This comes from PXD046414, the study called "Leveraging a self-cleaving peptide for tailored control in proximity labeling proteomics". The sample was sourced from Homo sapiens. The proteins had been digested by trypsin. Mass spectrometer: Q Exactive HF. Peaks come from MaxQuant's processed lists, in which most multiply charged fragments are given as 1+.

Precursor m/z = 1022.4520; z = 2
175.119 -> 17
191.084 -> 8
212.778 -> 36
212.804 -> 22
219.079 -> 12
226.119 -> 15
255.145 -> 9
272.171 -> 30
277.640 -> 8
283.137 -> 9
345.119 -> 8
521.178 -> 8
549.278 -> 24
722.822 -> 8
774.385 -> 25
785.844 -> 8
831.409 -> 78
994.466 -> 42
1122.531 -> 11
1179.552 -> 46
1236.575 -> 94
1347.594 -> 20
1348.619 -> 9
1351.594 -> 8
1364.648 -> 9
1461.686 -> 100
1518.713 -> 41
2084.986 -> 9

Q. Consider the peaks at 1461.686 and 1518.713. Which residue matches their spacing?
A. Taking the difference yields 57.027, in agreement with glycine (G), residue mass 57.021.

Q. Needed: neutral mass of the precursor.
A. From (m/z − 1.00728) × 2 we get 2042.889 Da.

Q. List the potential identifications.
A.
1) SMGSYGPQGGQYGPQGGYPR, probability 99%

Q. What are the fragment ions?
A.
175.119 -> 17 [y1]
191.084 -> 8 [a2]
212.778 -> 36 [?]
212.804 -> 22 [?]
219.079 -> 12 [b2]
226.119 -> 15 [internal-PQ]
255.145 -> 9 [y2-NH3]
272.171 -> 30 [y2]
277.640 -> 8 [?]
283.137 -> 9 [internal-GPQ]
345.119 -> 8 [b4-H2O]
521.178 -> 8 [?]
549.278 -> 24 [y5]
722.822 -> 8 [?]
774.385 -> 25 [y7]
785.844 -> 8 [?]
831.409 -> 78 [y8]
994.466 -> 42 [y9]
1122.531 -> 11 [y10]
1179.552 -> 46 [y11]
1236.575 -> 94 [y12]
1347.594 -> 20 [y13-NH3]
1348.619 -> 9 [?]
1351.594 -> 8 [?]
1364.648 -> 9 [?]
1461.686 -> 100 [y14]
1518.713 -> 41 [y15]
2084.986 -> 9 [?]

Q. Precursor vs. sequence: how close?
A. By calculation the m/z is 1022.4525, which means an error of -0.5 ppm.

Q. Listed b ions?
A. b2.